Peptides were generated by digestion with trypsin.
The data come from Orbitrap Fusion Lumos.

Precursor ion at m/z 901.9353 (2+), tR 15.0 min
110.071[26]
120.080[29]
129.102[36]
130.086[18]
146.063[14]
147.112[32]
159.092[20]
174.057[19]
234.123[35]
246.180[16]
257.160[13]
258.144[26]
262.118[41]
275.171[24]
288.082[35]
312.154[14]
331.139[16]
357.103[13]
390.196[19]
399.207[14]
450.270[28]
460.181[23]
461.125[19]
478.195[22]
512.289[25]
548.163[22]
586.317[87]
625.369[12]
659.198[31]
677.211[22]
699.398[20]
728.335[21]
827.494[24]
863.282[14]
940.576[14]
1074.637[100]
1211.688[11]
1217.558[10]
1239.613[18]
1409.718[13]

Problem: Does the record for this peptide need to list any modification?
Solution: Yes. Modification entry: acetylation on the N-terminus.

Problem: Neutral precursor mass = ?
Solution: M = (m/z − 1.00728) × 2 = 1801.856 Da.

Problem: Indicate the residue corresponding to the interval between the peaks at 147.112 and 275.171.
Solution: The separation is 128.059, consistent with glutamine (Q) at residue mass 128.059.

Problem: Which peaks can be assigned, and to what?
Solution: 147.11 is y1 +K, 275.17 is y2 +Q, 390.20 is y3 +D, 586.32 is y5 +PV, 699.40 is y6 +L, 827.49 is y7 +K, 940.58 is y8 +L, 174.06 is b1 +(+42.01)-M, 461.13 is b4 +GDD, 548.16 is b5 +S, 677.21 is b6 +E, 863.28 is b7 +W, 1217.56 is b10 +LKL, 129.10 is y1-H2O, 130.09 is y1-NH3, 257.16 is y2-H2O, 258.14 is y2-NH3, 659.20 is b6-H2O, 146.06 is a1, 288.08 is int(GDD), 312.15 is int(PVD), 159.09 is imm. W

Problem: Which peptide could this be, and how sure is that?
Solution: (+42.01)-MGDDSEWLKLPVDQK
Certainty: 99%
Probably co-isolated: NFSEIHPGMLLIGFVK [z=2] - 246.18 is y2, 262.12 is b2, 450.27 is y4, 728.34 is b6, 1074.64 is y10, 1211.69 is y11, 1239.61 is b11, 1409.72 is b13